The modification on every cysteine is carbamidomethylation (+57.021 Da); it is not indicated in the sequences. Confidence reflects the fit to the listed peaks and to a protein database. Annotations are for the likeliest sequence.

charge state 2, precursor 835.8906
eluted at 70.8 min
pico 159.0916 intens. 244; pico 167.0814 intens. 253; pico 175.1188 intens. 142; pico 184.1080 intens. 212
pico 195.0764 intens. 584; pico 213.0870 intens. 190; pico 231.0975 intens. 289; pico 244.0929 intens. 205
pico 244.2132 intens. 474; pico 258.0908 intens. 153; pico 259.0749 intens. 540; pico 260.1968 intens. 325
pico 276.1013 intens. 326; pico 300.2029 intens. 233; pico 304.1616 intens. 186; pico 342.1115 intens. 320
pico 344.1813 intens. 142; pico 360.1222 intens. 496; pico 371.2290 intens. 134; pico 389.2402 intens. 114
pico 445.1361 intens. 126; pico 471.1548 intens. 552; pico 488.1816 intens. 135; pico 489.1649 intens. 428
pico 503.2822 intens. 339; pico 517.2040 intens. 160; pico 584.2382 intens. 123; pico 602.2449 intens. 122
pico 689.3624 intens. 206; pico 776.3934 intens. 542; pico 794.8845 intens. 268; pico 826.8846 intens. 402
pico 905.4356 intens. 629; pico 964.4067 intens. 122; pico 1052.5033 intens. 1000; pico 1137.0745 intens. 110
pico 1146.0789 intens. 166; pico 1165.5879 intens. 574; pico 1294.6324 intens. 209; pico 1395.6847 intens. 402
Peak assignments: 1052.5033 is y8 | 905.4356 is y7 | 1165.5879 is y9 | 776.3934 is y6 | 259.0749 is b2-NH3 | 360.1222 is b3-NH3 | 489.1649 is b4-NH3 | 1395.6847 is y11 | 826.8846 is precursor-H2O 2+ | 503.2822 is y4 | 276.1013 is b2 | 260.1968 is y2 | 231.0975 is TE internal | 159.0916 is Imm-W | 1294.6324 is y10 | 689.3624 is y5 | 244.0929 is NE internal | 213.0870 is TE-H2O internal | 517.2040 is ESWN internal | 258.0908 is b2-H2O | 344.1813 is TEL internal | 488.1816 is b4-H2O | 371.2290 is y3-H2O | 602.2449 is b5-NH3 | 964.4067 is b8-H2O | 389.2402 is y3
Plausible peptides:
  QM(+15.99)TELFESWNEIK | 0.99
Error: +0.5 ppm
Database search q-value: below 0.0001
From protein: BRO1 domain-containing protein (EHI_167710, C4M7Z2)
Neutral mass: 1669.767 Da

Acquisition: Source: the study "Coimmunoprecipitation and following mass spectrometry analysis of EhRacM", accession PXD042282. Species sampled: Entamoeba histolytica HM-1:IMSS. Sample conditions: strain: HM-1:IMSS; material: trophozoites; genotype: empty vector (pEhEx-HA mock); treatment: DSP crosslinking; medium: BIS medium; extract: anti-HA co-immunoprecipitation eluate. Proteins were cut into peptides with trypsin. Mass spectrometer used: Orbitrap Fusion Lumos.